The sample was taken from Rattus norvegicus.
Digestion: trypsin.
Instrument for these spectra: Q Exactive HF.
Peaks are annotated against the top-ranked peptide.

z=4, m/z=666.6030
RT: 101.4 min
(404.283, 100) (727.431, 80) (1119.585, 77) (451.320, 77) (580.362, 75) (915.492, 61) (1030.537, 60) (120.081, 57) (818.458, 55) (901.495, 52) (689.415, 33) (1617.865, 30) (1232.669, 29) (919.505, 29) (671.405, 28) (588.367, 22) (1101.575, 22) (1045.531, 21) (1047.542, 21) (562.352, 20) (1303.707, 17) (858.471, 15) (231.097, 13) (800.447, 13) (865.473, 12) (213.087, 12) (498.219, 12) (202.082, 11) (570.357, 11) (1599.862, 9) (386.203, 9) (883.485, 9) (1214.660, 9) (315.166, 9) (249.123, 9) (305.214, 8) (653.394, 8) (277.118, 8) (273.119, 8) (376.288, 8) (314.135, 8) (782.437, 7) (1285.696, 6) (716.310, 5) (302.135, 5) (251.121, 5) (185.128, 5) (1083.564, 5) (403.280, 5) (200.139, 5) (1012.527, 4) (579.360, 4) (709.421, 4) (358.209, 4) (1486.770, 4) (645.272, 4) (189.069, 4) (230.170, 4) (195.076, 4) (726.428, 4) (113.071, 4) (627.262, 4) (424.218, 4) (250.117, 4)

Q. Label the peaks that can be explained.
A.
- imm. F, 120.081
- int(AL), 185.128
- int(MG), 189.069
- int(SN), 202.082
- int(TE-H2O), 213.087
- int(TE), 231.097
- int(FE-CO), 249.123
- int(ASN), 273.119
- int(FE), 277.118
- int(TEA), 302.135
- tag ion, 305.214
- int(SNL), 315.166
- a1, 376.288
- int(LASN), 386.203
- b1, 404.283
- y1, 451.320
- y2-H2O, 562.352
- b3-H2O, 570.357
- y2, 580.362
- b3, 588.367
- int(PSTETE), 645.272
- b4-H2O, 671.405
- b4, 689.415
- y3-H2O, 709.421
- y3, 727.431
- b5-H2O, 800.447
- b5, 818.458
- y4, 858.471
- b6-H2O, 901.495
- y5, 915.492
- b6, 919.505
- b7-H2O, 1030.537
- b8-H2O, 1101.575
- b8, 1119.585
- b9-H2O, 1214.660
- b9, 1232.669
- b10-H2O, 1285.696
- b10, 1303.707
- b12-H2O, 1486.770
- b13-H2O, 1599.862
- b13, 1617.865

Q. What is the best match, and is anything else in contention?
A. [TMTpro]-VPSTETEALASNLMGMFEK[TMTpro]
Certainty: very high